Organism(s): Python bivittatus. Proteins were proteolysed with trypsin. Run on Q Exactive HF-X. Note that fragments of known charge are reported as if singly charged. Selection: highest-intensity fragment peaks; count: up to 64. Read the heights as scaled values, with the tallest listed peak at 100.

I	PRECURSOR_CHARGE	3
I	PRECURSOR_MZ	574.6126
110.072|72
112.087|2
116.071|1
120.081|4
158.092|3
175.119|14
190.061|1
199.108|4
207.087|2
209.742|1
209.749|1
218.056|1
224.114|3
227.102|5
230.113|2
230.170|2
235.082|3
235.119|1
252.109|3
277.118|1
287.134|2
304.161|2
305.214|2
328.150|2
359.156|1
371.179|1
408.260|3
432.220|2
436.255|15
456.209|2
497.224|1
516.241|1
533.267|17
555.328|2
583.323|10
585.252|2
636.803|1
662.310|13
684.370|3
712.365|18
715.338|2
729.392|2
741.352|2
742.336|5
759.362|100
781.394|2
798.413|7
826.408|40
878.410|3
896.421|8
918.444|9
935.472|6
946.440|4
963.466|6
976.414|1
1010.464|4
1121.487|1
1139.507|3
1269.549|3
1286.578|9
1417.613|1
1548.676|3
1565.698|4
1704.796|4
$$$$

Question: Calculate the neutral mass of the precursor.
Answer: Applying (m/z − 1.00728) × 3 yields 1720.816 Da.

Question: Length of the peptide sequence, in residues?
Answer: The peptide is 11 residues long.

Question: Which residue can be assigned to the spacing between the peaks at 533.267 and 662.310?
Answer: The gap equals 129.043 and corresponds to glutamate (E), which has a residue mass of 129.043.

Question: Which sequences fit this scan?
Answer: [TMTpro]-MFQ[Deamidated]NHPETQER, 99%

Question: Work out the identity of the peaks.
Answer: {"110.072": "imm. H", "112.087": "imm. R-NH3", "120.081": "imm. F", "158.092": "y1-NH3", "175.119": "y1", "199.108": "int PE-CO", "224.114": "int NH-CO", "227.102": "int PE", "230.113": "int TQ", "235.119": "int HP", "252.109": "int NH", "277.118": "int FQ[Deamidated]", "287.134": "y2-NH3", "304.161": "y2", "305.214": "intact tag", "328.150": "int PET", "359.156": "int ETQ", "371.179": "y6-H2O++", "408.260": "a1", "432.220": "y3", "436.255": "b1", "456.209": "int PETQ", "497.224": "y8-NH3++", "516.241": "y4-NH3", "533.267": "y4", "555.328": "a2", "583.323": "b2", "585.252": "int PETQE", "636.803": "b8-H2O++", "662.310": "y5", "684.370": "a3", "712.365": "b3", "741.352": "y6-H2O", "742.336": "y6-NH3", "759.362": "y6", "798.413": "a4", "826.408": "b4", "878.410": "y7-H2O", "896.421": "y7", "935.472": "a5", "946.440": "b5-NH3", "963.466": "b5", "1010.464": "y8", "1121.487": "y9-H2O", "1139.507": "y9", "1269.549": "y10-NH3", "1286.578": "y10"}

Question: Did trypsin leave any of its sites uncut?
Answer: Missed cleavages: none.

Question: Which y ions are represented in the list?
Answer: y1, y2, y3, y4, y5, y6, y7, y8, y9 and y10.

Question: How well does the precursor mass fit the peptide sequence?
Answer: Referenced to the computed m/z of 574.6127, the error is -0.2 ppm.

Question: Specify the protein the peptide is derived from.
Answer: Myoglobin (MB, A0A9F2N9H4), residues 33 to 43.